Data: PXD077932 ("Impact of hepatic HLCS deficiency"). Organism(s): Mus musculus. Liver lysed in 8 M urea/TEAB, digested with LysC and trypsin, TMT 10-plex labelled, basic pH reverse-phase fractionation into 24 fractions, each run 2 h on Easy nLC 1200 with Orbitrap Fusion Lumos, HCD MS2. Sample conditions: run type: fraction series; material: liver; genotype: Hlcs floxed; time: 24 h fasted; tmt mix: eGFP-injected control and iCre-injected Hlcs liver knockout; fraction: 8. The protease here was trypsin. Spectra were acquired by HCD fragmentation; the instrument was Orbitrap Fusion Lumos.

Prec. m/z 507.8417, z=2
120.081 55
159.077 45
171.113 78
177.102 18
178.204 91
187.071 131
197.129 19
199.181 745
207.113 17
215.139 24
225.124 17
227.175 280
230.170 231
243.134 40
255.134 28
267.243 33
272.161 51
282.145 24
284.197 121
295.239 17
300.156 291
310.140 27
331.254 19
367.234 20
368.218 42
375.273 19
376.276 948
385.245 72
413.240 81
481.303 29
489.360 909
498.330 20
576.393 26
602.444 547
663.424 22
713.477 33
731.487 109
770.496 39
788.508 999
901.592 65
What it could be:
1) IIGELLK[+229.1629]: medium, 65%
2) LLGELLK[+229.1629]: very low, 35%
Mass alone cannot separate the I and L versions.
Neutral mass: 1013.669 Da
Matched peaks, assuming the first:
376.276	y1
489.360	y2
602.444	y3
731.487	y4
788.508	y5
901.592	y6
227.175	b2
284.197	b3
413.240	b4
713.477	y4-H2O
770.496	y5-H2O
199.181	a2
385.245	a4
159.077	GE-CO internal
171.113	IG internal
187.071	GE internal
215.139	EL-CO internal
225.124	EL-H2O internal
243.134	EL internal
282.145	IGE-H2O internal
300.156	IGE internal
230.170	tag ion